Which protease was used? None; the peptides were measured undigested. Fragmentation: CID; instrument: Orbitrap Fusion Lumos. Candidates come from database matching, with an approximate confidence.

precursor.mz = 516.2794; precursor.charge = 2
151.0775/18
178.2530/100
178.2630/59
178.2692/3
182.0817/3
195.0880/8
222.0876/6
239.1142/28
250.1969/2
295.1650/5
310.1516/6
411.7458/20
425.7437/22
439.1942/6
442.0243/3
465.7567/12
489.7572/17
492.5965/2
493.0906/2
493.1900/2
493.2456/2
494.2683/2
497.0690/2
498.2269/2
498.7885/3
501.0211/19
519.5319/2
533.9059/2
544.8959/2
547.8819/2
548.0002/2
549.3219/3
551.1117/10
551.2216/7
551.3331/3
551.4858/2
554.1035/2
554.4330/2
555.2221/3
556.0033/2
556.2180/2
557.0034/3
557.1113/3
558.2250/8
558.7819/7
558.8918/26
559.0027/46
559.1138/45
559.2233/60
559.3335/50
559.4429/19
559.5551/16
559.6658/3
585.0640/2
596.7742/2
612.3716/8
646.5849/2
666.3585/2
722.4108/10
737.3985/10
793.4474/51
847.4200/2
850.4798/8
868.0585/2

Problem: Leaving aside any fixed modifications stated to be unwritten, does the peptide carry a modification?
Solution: No, none.

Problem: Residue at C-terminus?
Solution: The residue is tyrosine (Y).

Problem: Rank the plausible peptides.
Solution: THAEKVALY
Certainty: 0.99

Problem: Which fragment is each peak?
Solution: y7 793.4474, b2 239.1142, b8(2+) 425.7437, y8(2+) 465.7567, y6 722.4108, b7 737.3985, b8 850.4798, b3 310.1516, b4 439.1942, y2 295.1650, y1 182.0817, b6 666.3585

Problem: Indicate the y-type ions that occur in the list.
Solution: y1, y2, y6, y7 and y8.